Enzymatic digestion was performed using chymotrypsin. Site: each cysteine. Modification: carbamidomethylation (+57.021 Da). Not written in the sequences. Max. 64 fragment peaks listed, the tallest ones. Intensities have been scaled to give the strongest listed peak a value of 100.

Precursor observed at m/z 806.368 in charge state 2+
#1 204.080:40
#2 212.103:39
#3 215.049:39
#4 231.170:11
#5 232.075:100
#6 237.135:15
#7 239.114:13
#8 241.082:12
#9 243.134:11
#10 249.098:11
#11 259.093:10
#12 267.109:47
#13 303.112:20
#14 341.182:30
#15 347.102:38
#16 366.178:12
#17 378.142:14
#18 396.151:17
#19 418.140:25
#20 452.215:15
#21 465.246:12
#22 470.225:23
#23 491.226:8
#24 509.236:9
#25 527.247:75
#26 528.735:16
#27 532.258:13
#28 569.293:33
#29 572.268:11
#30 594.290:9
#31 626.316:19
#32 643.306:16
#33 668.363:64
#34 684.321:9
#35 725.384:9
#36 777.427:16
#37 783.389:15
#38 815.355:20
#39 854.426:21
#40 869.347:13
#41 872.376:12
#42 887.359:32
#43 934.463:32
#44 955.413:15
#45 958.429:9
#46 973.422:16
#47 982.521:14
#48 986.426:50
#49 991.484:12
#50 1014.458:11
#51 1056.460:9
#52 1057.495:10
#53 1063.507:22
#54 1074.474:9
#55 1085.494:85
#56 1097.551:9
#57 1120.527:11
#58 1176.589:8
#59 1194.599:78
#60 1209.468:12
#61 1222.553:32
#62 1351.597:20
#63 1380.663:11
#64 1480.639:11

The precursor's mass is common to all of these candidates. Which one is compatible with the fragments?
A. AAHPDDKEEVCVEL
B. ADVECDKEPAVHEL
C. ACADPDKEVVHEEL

C fits best.

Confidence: almost certain, 99%
Labelled peaks: 204.080 (a(2)); 232.075 (b(2)); 237.135 (int. VH); 239.114 (int. HE-CO); 241.082 (int. EE-H2O); 243.134 (y(2)-H2O); 249.098 (int. HE-H2O); 259.093 (int. EE); 267.109 (int. HE); 303.112 (b(3)); 341.182 (int. PDK); 347.102 (int. CAD); 366.178 (int. VHE); 378.142 (int. HEE-H2O); 396.151 (int. HEE); 418.140 (b(4)); 465.246 (int. EVVH); 470.225 (int. PDKE); 509.236 (y(4)-H2O); 527.247 (y(4)); 569.293 (int. PDKEV); 626.316 (y(5)); 668.363 (int. PDKEVV); 725.384 (y(6)); 854.426 (y(7)); 869.347 (b(8)-H2O); 887.359 (b(8)); 958.429 (a(9)); 982.521 (y(8)); 986.426 (b(9)); 1057.495 (a(10)); 1085.494 (b(10)); 1097.551 (y(9)); 1176.589 (y(10)-H2O); 1194.599 (y(10)); 1222.553 (b(11)); 1351.597 (b(12)); 1380.663 (y(12)); 1480.639 (b(13))